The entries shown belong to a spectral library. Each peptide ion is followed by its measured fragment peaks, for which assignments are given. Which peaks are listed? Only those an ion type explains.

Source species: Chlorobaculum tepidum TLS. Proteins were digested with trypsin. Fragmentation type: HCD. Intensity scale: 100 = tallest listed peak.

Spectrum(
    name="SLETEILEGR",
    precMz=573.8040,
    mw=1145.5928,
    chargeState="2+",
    MZ=[187.072, 201.124, 203.103, 213.087, 215.139, 225.123, 231.098, 232.141, 243.134, 300.156, 312.157, 326.171, 330.167, 344.182, 361.184, 413.204, 474.268, 542.248, 587.352, 698.382, 716.394, 817.441, 928.473, 946.484],
    h=[4, 59, 6, 9, 14, 4, 8, 30, 12, 6, 5, 6, 11, 5, 25, 6, 51, 4, 48, 5, 41, 93, 27, 100],
    label=["int. EG", "b2", "int. ET-CO", "int. ET-H2O", "int. LE-CO", "int. LE-H2O", "int. ET", "y2", "int. LE", "int. LEG", "b3-H2O", "int. LET-H2O", "b3", "int. LET", "y3", "b4-H2O", "y4", "b5-H2O", "y5", "y6-H2O", "y6", "y7", "y8-H2O", "y8"]
)
Chance of being right: 99%

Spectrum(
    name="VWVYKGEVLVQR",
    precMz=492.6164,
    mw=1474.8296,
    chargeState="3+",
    MZ=[258.160, 286.139, 286.154, 292.165, 303.177, 315.167, 385.220, 402.246, 456.269, 464.782, 515.330, 546.314, 595.848, 614.398, 688.887, 743.444, 800.462, 862.447, 928.558, 1091.620],
    h=[40, 3, 29, 14, 13, 3, 4, 16, 3, 35, 22, 9, 11, 20, 6, 11, 100, 4, 34, 21],
    label=["a2", "int. GEV", "b2", "int. YK", "y2", "int. KGE", "b3", "y3", "y8-NH3++", "y8++", "y4", "y9++", "y10++", "y5", "y11++", "y6", "y7", "b7", "y8", "y9"]
)
Chance of being right: 99%

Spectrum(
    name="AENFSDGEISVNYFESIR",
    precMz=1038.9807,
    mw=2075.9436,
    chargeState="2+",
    MZ=[201.087, 201.122, 217.084, 234.124, 244.092, 262.118, 277.118, 315.130, 375.235, 504.277, 651.346, 814.411, 928.453, 1027.521, 1114.551, 1227.634, 1356.683, 1413.700, 1414.702, 1528.725, 1615.755, 1616.760],
    h=[32, 9, 6, 27, 9, 20, 10, 43, 20, 14, 15, 10, 53, 28, 100, 66, 18, 37, 46, 30, 33, 43],
    label=["b2", "int. IS", "int. ES", "int. NF-CO", "int. EN", "int. NF", "int. FE", "b3", "y3", "y4", "y5", "y6", "y7", "y8", "y9", "y10", "y11", "y12", "y12 iso1", "y13", "y14", "y14 iso1"]
)
Chance of being right: 99%